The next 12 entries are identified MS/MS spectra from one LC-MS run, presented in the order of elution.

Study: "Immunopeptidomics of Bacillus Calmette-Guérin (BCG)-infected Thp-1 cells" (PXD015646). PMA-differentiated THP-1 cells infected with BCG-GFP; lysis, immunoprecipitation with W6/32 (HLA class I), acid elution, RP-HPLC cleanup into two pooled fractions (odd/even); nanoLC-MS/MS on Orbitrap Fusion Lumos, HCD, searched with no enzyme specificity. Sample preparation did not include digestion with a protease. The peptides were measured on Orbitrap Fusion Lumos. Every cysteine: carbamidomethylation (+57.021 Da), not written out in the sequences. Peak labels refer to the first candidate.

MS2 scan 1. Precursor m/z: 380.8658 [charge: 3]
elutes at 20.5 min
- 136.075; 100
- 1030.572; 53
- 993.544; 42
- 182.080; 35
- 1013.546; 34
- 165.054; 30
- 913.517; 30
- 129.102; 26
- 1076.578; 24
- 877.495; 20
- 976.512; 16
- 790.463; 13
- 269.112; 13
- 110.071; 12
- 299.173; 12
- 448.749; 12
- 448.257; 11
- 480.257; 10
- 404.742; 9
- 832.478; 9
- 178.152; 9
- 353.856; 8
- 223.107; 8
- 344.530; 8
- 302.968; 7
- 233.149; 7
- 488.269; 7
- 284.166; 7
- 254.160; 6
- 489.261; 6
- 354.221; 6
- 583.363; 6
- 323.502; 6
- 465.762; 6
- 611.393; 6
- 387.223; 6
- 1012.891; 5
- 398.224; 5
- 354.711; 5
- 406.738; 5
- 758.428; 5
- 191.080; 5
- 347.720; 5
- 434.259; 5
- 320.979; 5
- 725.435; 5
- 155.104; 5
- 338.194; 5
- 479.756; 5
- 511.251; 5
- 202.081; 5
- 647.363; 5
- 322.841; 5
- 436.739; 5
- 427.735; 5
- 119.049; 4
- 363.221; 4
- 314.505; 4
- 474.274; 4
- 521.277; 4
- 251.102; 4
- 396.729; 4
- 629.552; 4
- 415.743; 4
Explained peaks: y1 +Y = 182.08 | y2 +S = 269.11 | y4 +KN = 511.25 | y7 2+ +RKT = 448.75 | y8 +P = 993.54 | b6 = 758.43 | b7 2+ +N = 436.74 | b8 2+ +S = 480.26 | y2-H2O = 251.10 | y8-NH3 = 976.51 | y8-H2O 2+ = 488.27 | b7-H2O 2+ = 427.74 | int. PRKTK = 611.39 | int. PRKTKN = 725.44 | imm. Y = 136.08
First choice: M(ox)PRKTKNSY
Match probability: 0.99
Competing matches: none found
Stretches of unproven order: R3-T5

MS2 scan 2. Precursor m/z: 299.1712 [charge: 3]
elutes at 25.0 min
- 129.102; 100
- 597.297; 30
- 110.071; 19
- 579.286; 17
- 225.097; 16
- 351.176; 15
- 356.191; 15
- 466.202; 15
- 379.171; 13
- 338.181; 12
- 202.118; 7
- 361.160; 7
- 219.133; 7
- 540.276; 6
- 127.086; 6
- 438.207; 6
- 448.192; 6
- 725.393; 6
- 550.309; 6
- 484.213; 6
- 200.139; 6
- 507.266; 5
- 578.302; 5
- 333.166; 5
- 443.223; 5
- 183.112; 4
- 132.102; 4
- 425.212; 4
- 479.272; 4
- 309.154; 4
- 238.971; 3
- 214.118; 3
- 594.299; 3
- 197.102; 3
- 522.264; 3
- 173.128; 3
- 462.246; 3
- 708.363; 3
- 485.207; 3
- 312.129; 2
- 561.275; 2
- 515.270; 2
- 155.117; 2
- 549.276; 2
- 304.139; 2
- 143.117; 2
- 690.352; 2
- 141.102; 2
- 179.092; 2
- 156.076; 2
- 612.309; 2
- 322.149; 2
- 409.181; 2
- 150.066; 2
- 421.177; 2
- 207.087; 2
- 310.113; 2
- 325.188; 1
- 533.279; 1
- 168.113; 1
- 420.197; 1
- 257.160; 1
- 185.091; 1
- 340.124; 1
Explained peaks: y1 +L = 132.10 | y2 +S = 219.13 | y3 +H = 356.19 | y4 +S = 443.22 | y5 +P = 540.28 | y6 +G = 597.30 | y7 +K = 725.39 | y3-H2O = 338.18 | y4-H2O = 425.21 | y5-H2O = 522.26 | y6-H2O = 579.29 | y7-NH3 = 708.36 | b3-H2O 2+ = 141.10 | a2 = 143.12 | int. AKG = 257.16 | int. PSH-H2O = 304.14 | int. SHS = 312.13 | int. PSH = 322.15 | int. GPSH = 379.17 | int. PSHS = 409.18 | imm. H = 110.07
First choice: VAKGPSHSL
Match probability: 0.99
Competing matches: none found
Stretches of unproven order: V1-A2

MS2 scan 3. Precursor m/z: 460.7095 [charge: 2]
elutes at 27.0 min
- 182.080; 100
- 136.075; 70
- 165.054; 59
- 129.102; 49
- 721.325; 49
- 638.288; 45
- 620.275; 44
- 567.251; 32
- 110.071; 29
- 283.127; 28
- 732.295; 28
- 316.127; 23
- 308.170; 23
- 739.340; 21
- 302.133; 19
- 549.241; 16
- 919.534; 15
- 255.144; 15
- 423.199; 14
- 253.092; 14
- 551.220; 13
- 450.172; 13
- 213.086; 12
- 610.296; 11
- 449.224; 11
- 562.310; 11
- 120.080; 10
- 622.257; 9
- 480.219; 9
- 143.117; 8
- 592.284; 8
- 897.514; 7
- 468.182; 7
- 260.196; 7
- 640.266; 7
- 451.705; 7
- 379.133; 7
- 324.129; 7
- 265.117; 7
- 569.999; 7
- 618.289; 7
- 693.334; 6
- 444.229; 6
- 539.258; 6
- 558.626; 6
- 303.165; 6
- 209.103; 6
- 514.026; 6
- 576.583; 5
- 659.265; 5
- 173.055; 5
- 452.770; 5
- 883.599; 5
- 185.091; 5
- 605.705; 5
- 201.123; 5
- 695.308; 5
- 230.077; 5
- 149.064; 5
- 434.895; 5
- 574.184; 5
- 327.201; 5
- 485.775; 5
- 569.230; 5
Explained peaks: y1 +Y = 182.08 | y2 +T = 283.13 | b3 +VAH = 308.17 | b4 +D = 423.20 | b5 +G = 480.22 | b6 +S = 567.25 | b7 +A = 638.29 | b8 +T = 739.34 | y2-H2O = 265.12 | y7-H2O = 732.30 | b6-H2O = 549.24 | b7-H2O = 620.28 | b8-H2O = 721.33 | a2 = 143.12 | a6 = 539.26 | a7 = 610.30 | p-H2O 2+ = 451.71 | int. DG = 173.06 | int. AH = 209.10 | int. HD = 253.09 | int. AHD = 324.13 | imm. H = 110.07 | imm. Y = 136.08
First choice: VAHDGSATY
Match probability: 0.95
Competing matches: none found
Stretches of unproven order: V1-H3

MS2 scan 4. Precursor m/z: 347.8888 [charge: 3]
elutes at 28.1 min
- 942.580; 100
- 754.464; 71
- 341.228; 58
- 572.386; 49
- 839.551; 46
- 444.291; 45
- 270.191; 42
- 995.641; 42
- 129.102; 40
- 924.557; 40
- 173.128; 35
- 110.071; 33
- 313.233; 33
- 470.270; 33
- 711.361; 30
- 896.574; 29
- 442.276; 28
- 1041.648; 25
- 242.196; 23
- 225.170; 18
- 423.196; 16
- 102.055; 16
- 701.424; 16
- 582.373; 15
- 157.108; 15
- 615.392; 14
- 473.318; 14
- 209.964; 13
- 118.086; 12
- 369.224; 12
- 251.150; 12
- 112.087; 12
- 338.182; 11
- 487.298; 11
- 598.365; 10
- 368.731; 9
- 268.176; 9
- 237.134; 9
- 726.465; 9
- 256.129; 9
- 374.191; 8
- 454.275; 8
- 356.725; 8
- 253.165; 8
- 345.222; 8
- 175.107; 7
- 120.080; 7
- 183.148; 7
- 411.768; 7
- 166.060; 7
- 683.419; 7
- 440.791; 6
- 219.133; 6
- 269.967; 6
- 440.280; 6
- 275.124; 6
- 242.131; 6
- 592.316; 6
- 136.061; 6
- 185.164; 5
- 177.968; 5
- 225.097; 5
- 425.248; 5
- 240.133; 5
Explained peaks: y1 +V = 118.09 | y2 +G = 175.11 | y4 +RI = 444.29 | y5 +K = 572.39 | y6 +E = 701.42 | b2 +RL = 270.19 | b3 +A = 341.23 | b4 +E = 470.27 | b5 +K = 598.37 | b6 +R = 754.46 | y6-H2O = 683.42 | b2-NH3 = 253.17 | b6-H2O 2+ = 368.73 | b6-NH3 2+ = 369.22 | b8-NH3 2+ = 454.28 | a2 = 242.20 | a3 = 313.23 | a4 = 442.28 | a6 = 726.47 | p = 1041.65 | imm. E = 102.06 | imm. R-NH3 = 112.09
First choice: RLAEKRIGV
Match probability: 0.99
Competing matches: none found
Stretches of unproven order: R1-L2

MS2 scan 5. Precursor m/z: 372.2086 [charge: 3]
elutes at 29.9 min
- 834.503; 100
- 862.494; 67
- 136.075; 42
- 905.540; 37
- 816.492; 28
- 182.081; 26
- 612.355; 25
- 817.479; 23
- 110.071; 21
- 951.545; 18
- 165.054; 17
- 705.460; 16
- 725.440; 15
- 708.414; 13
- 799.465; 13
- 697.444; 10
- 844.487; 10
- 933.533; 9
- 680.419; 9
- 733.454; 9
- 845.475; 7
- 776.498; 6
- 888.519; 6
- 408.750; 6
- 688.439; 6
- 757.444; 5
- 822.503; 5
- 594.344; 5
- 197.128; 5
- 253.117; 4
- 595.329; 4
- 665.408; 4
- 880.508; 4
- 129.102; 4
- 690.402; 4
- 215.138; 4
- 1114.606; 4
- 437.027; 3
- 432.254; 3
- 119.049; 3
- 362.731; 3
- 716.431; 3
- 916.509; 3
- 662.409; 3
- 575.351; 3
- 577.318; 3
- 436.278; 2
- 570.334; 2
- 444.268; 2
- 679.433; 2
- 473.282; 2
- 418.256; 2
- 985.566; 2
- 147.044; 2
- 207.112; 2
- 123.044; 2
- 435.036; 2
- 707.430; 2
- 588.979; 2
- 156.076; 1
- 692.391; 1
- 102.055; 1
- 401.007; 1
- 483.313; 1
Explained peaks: y1 +Y = 182.08 | y2 +A = 253.12 | y8 = 985.57 | b5 = 612.36 | b6 +L = 725.44 | b7 +H = 862.49 | b8 +A = 933.53 | b5-H2O = 594.34 | b5-NH3 = 595.33 | b6-H2O = 707.43 | b6-NH3 = 708.41 | b7-H2O = 844.49 | b7-NH3 = 845.48 | b8-NH3 = 916.51 | a1 = 102.06 | a2 = 215.14 | a6 = 697.44 | a7 = 834.50 | a8 = 905.54 | p = 1114.61 | int. LRGR = 483.31 | imm. H = 110.07 | imm. Y = 136.08
First choice: ELRGRLHAY
Match probability: 0.95
Competing matches: ALRDRLHAY, 0.05
More than one peptide fits the precursor and some of the fragments.
Stretches of unproven order: L2-R5

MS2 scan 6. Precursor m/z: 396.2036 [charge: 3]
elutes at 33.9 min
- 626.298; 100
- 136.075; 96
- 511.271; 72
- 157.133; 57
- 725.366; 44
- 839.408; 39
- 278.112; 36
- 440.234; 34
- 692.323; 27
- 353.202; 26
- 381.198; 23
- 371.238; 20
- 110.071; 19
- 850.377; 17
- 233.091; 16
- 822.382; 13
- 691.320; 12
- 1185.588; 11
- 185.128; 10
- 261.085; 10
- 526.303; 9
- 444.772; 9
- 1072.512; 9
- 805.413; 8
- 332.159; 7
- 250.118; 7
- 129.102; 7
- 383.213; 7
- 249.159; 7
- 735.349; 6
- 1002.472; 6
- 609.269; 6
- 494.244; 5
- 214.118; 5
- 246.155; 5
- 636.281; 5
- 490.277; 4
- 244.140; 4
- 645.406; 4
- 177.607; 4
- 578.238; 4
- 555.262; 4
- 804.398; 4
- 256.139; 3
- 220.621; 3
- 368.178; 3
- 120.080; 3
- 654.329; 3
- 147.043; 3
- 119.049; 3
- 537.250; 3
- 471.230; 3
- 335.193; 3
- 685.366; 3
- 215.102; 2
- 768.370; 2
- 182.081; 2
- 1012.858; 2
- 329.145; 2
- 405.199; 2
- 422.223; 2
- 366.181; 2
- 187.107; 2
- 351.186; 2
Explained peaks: y2 +RA = 246.16 | y3 +H = 383.21 | y4 +G = 440.23 | y4 2+ = 220.62 | y5 +A = 511.27 | y5 2+ = 256.14 | y6 +D = 626.30 | y7 +V = 725.37 | y8 +N = 839.41 | y9 +Y = 1002.47 | b2 +AL = 185.13 | b9 2+ = 471.23 | y4-H2O = 422.22 | y5-NH3 = 494.24 | y6-NH3 = 609.27 | y8-NH3 = 822.38 | a2 = 157.13 | int. VD-CO = 187.11 | int. NV = 214.12 | int. VD = 215.10 | int. YN-CO = 250.12 | int. YN = 278.11 | int. NVD = 329.15 | int. GHR = 351.19 | imm. H = 110.07 | imm. Y = 136.08
First choice: ALYNVDAGHRA
Match probability: 0.99
Competing matches: none found
Stretches of unproven order: A1-L2, R10-A11

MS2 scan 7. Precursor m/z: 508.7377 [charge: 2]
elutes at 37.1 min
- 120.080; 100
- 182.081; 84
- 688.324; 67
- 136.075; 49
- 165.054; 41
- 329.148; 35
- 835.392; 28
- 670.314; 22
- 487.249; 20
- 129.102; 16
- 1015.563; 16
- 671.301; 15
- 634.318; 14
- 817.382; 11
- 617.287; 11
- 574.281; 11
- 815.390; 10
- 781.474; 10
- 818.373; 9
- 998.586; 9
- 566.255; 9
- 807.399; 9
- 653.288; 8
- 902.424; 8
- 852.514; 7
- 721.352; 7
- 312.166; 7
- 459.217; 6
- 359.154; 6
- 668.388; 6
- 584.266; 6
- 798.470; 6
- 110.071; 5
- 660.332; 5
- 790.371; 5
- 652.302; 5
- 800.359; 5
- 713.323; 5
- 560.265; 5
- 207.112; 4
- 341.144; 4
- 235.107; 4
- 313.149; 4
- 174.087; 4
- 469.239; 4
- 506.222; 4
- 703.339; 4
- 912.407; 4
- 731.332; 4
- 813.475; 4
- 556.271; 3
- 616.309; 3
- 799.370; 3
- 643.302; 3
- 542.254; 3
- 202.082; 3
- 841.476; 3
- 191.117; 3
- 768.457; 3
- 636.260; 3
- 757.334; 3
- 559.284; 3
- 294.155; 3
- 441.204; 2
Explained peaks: y1 +Y = 182.08 | y2 +F = 329.15 | y7 = 815.39 | y8 +S = 902.42 | b2 +NS = 202.08 | b4 +KE = 459.22 | b5 +T = 560.27 | b6 +G = 617.29 | b7 +A = 688.32 | b8 +F = 835.39 | b3-H2O = 312.17 | b3-NH3 = 313.15 | b4-H2O = 441.20 | b5-H2O = 542.25 | b7-H2O = 670.31 | b7-NH3 = 671.30 | b8-H2O = 817.38 | b8-NH3 = 818.37 | a2 = 174.09 | a7 = 660.33 | a8 = 807.40 | int. ETGA = 359.15 | imm. F = 120.08 | imm. Y = 136.08
First choice: NSKETGAFY
Match probability: 0.99
Competing matches: none found
Stretches of unproven order: K3-E4

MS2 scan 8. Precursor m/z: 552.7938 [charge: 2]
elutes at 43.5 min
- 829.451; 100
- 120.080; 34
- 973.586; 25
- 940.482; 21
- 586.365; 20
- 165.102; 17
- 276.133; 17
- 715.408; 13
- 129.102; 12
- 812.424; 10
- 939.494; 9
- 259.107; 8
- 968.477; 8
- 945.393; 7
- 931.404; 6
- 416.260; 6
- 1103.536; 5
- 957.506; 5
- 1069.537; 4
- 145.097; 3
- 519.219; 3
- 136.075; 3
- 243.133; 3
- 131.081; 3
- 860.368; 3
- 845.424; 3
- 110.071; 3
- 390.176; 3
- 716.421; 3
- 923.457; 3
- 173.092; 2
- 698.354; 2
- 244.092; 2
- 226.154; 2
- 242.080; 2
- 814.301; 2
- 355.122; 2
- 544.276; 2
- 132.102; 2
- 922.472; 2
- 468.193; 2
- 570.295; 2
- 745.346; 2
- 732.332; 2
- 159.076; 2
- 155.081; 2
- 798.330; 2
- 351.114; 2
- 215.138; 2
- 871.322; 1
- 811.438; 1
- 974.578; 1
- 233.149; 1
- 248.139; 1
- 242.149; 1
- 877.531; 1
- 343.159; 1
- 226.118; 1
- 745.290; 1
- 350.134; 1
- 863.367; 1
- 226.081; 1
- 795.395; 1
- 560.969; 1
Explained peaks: y1 +L = 132.10 | y3 +RQ = 416.26 | y5 +VA = 586.37 | y6 +E = 715.41 | y7 +N = 829.45 | y8 +Q = 957.51 | b2 +FQ = 276.13 | b3 +N = 390.18 | b4 +E = 519.22 | b7 +VAR = 845.42 | y2-H2O = 242.15 | y2-NH3 = 243.13 | y7-H2O = 811.44 | y7-NH3 = 812.42 | y8-H2O = 939.49 | y8-NH3 = 940.48 | b2-NH3 = 259.11 | a2 = 248.14 | p-NH3 2+ = 544.28 | int. NE-H2O = 226.08 | int. NE = 244.09 | int. NEV = 343.16 | imm. F = 120.08
First choice: FQNEVARQL
Match probability: 0.99
Competing matches: none found
Stretches of unproven order: V5-A6

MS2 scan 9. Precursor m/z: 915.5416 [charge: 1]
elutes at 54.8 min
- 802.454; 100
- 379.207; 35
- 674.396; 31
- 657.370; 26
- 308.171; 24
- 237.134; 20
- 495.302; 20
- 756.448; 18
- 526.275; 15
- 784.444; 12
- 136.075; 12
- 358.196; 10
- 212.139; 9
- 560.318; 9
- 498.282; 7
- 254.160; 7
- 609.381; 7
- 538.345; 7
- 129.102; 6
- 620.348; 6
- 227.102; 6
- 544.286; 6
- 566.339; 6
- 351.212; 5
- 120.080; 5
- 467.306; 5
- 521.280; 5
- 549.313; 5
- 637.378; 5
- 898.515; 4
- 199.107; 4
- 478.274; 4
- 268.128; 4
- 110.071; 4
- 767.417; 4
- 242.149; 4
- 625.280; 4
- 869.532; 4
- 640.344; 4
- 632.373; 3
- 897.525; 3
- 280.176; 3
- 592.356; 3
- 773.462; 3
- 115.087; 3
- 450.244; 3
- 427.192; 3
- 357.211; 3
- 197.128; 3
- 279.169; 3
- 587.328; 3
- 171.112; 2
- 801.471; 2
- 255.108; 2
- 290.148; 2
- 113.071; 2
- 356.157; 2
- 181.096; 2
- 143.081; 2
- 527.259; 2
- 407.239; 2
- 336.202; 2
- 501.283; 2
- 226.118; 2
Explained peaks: y2 +FL = 279.17 | y6 = 674.40 | y7 +V = 773.46 | b2 +AA = 143.08 | b3 +V = 242.15 | b5 +PR = 495.30 | b6 +A = 566.34 | b7 +A = 637.38 | b8 +F = 784.44 | y5-NH3 = 560.32 | y6-NH3 = 657.37 | b5-NH3 = 478.27 | b6-NH3 = 549.31 | b7-NH3 = 620.35 | b8-NH3 = 767.42 | a2 = 115.09 | a5 = 467.31 | a6 = 538.35 | a7 = 609.38 | a8 = 756.45 | p-H2O = 897.53 | p-NH3 = 898.52 | int. AAF = 290.15 | imm. F = 120.08
First choice: AAVPRAAFL
Match probability: 0.99
Competing matches: none found
Stretches of unproven order: P4-R5

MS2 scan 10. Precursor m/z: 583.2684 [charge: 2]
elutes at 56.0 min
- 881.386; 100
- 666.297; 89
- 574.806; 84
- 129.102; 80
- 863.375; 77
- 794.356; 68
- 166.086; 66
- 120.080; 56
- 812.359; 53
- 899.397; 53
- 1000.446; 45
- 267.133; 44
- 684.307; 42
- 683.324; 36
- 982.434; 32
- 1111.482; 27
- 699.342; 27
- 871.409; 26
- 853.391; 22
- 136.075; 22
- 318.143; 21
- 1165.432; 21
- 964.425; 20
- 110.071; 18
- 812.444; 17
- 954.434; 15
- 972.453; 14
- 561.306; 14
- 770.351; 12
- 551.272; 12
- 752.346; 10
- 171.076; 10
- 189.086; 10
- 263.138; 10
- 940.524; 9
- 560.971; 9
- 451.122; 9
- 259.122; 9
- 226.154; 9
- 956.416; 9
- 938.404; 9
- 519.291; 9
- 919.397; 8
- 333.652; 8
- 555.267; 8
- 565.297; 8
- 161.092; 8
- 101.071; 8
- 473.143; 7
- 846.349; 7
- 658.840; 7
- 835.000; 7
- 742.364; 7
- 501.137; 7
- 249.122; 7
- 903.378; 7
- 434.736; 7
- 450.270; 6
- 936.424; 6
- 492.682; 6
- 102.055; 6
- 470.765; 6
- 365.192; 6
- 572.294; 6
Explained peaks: y1 +F = 166.09 | y2 +T = 267.13 | b5 = 684.31 | b6 +Q = 812.36 | b7 +S = 899.40 | b8 +T = 1000.45 | y2-H2O = 249.12 | b3-H2O = 365.19 | b4-H2O = 551.27 | b5-H2O = 666.30 | b5-H2O 2+ = 333.65 | b6-H2O = 794.36 | b7-H2O = 881.39 | b8-H2O = 982.43 | a1 = 102.06 | a8 = 972.45 | int. ST-CO = 161.09 | int. ST-H2O = 171.08 | int. ST = 189.09 | int. PRWD = 555.27 | int. PRWDQ = 683.32 | int. PRWDQS = 770.35 | imm. Q = 101.07 | imm. F = 120.08
First choice: EPRWDQSTF
Match probability: 0.99
Competing matches: none found
Stretches of unproven order: E1-D5

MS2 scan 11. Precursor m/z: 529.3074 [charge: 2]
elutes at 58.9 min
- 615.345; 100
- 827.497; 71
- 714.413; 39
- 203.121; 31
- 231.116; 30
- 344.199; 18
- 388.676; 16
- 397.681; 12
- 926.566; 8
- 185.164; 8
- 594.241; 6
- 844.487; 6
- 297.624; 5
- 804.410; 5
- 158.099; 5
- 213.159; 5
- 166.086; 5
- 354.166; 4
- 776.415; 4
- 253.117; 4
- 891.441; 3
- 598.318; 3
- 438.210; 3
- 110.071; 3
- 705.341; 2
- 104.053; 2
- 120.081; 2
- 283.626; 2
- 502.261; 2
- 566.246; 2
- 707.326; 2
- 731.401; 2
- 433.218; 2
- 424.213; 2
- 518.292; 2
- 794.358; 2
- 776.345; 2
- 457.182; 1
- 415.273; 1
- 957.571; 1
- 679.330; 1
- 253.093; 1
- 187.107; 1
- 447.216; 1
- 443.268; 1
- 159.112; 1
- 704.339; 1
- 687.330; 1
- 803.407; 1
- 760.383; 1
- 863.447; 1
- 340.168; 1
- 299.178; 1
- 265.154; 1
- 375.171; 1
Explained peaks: y4 = 518.29 | y5 +P = 615.35 | y6 +V = 714.41 | y7 +I = 827.50 | y8 +V = 926.57 | b2 +MV = 231.12 | b3 +I = 344.20 | b4 +V = 443.27 | y5-NH3 = 598.32 | a2 = 203.12 | a4 = 415.27 | int. VI-CO = 185.16 | int. VI = 213.16 | imm. M = 104.05
First choice: MVIVPTREL
Match probability: 0.99
Competing matches: none found
Stretches of unproven order: T6-L9
Likely co-fragmented peptide: HDFGHLSVF, charge 2, m/z 529.76; its peaks: y1 = 166.09 | b2 = 253.09 | y2 = 265.15 | b4 = 457.18 | b5 = 594.24 | b6 = 707.33 | b7 = 794.36

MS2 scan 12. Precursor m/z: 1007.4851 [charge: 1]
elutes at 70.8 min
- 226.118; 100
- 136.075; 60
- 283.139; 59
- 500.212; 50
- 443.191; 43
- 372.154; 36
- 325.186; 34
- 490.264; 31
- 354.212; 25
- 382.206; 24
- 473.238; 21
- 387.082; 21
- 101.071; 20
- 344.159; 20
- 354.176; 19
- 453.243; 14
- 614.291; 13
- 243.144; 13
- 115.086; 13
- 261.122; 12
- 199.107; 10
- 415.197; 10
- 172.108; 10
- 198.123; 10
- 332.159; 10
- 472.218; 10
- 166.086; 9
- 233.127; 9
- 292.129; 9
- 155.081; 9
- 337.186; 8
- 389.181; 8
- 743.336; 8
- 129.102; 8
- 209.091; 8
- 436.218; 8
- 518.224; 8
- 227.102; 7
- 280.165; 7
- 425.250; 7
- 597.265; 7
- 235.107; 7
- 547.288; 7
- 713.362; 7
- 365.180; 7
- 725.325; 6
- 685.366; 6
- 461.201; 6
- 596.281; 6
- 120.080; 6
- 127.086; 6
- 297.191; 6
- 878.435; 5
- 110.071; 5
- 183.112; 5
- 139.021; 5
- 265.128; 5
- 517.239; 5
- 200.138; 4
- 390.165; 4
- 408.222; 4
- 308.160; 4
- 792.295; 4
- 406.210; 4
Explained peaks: y1 +F = 166.09 | y4 +PQV = 490.26 | y5 +G = 547.29 | y8 +PYA = 878.44 | b2 +EP = 227.10 | b3 +Y = 390.17 | b4 +A = 461.20 | b5 +G = 518.22 | b7 +PQ = 743.34 | y4-NH3 = 473.24 | b4-H2O = 443.19 | b5-H2O = 500.21 | b6-H2O = 597.27 | b7-H2O = 725.33 | a2 = 199.11 | int. AGP = 226.12 | int. GPQ = 283.14 | int. YAG = 292.13 | int. PQV = 325.19 | int. PYA = 332.16 | int. AGPQ = 354.18 | int. GPQV = 382.21 | int. PYAG = 389.18 | int. PYAGPQ = 614.29 | imm. Q = 101.07 | imm. F = 120.08 | imm. Y = 136.08
First choice: EPYAGPQVF
Match probability: 0.99
Competing matches: none found
Stretches of unproven order: P6-Q7